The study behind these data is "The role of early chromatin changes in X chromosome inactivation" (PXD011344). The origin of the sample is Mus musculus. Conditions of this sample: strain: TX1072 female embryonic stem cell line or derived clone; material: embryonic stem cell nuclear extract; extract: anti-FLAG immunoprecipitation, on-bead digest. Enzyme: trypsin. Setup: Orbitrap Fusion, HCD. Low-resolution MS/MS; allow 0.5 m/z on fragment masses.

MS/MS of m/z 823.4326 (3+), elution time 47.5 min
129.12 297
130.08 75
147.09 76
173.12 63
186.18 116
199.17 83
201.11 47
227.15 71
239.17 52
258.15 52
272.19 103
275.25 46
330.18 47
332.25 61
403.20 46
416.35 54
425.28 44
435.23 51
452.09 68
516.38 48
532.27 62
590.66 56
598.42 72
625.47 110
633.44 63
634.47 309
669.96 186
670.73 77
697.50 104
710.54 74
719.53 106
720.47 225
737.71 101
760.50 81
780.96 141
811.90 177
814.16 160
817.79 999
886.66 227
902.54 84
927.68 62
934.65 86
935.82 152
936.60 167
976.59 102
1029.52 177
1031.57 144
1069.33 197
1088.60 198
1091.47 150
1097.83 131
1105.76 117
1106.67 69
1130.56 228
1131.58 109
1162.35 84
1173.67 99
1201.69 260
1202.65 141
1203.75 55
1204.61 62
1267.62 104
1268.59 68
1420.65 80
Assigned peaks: a(1)+ or y(1)-H2O+ 129.12; y(1)+ 147.09; y(2)+ 275.25; y(3)+ 332.25; b(7)++ 416.35; y(4)+ 435.23; b(9)++ 516.38; y(5)+ 598.42; y(11)-H2O++ 625.47; y(11)++ 634.47; b(12)++ 669.96; y(6)+ 697.50; y(13)-H2O++ 710.54; y(13)++ 719.53; b(13)++ 720.47; y(20)+++ 737.71; b(6)+ 760.50; prec-H2O+++ 817.79; b(16)++ 886.66; b(8)+ 902.54; b(17)++ 935.82; y(9)+ 1029.52; b(9)+ 1031.57; b(19)++ 1069.33; b(10)+ 1088.60; b(20)++ 1097.83; y(10)+ 1130.56; y(10)+ M+1 1131.58; b(11)+ 1201.69; b(11)+ M+1 1202.65; y(11)+ 1267.62; y(11)+ M+1 1268.59; y(13)-NH3+ 1420.65
Call: RTELFIAAEGIHTGQFVYCGKK
Chance of being right: 99%
Explained intensity: 67% | Backbone bonds with an ion: 15 of 21 | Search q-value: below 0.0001 | Residues the ladder does not order: R1-T2, E3-I6, G14-F16